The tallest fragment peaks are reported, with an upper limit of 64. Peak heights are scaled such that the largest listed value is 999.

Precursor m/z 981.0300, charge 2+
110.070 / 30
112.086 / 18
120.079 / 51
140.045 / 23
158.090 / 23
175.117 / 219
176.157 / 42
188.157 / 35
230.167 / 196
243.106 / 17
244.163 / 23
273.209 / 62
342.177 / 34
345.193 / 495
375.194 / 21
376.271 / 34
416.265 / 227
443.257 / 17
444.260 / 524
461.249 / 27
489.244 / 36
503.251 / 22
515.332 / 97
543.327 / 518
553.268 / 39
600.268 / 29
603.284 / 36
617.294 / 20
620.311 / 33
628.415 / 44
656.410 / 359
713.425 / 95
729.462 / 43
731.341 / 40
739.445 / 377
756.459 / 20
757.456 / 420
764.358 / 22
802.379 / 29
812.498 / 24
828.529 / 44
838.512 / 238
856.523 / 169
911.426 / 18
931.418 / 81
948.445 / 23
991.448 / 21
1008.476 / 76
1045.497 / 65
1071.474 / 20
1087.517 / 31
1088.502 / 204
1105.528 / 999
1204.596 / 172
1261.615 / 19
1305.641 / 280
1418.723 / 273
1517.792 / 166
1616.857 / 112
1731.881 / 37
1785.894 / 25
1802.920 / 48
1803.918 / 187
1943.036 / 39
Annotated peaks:
- y1 +R, 175.12
- y3 +AE, 375.19
- y4 +Q, 503.25
- y5 +N, 617.29
- y6 +F, 764.36
- y7 +F, 911.43
- y8 +P, 1008.48
- y9 +P, 1105.53
- y9^2, 553.27
- y10 +V, 1204.60
- y11 +T, 1305.64
- y12 +L, 1418.72
- y13 +V, 1517.79
- y14 +V, 1616.86
- b1 +(+229.16)-D, 345.19
- b2 +V, 444.26
- b3 +V, 543.33
- b4 +L, 656.41
- b5 +T, 757.46
- b6 +V, 856.52
- y1-NH3, 158.09
- y5-NH3, 600.27
- y8-NH3, 991.45
- y9-H2O, 1087.52
- y9-NH3, 1088.50
- b5-H2O, 739.45
- b6-H2O, 838.51
- a2, 416.27
- a3, 515.33
- a4, 628.42
- a5, 729.46
- a6, 828.53
- NQ internal, 243.11
- PPF internal, 342.18
- PPFF internal, 489.24
- PPFFN internal, 603.28
- PPFFNQ internal, 731.34
- R-NH3 immonium, 112.09
- F immonium, 120.08
- whole tag, 230.17
Plausible peptides:
  (+229.16)-DVVLTVPPFFNQAER - 99%
Theoretical neutral mass: 1960.0621 Da
Error: -8.5 ppm
Bond coverage: 13 of 14
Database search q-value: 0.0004

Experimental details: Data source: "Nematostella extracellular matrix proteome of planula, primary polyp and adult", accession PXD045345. Source species: Nematostella vectensis. The protein sample was treated with trypsin for digestion. Instrument = Q Exactive.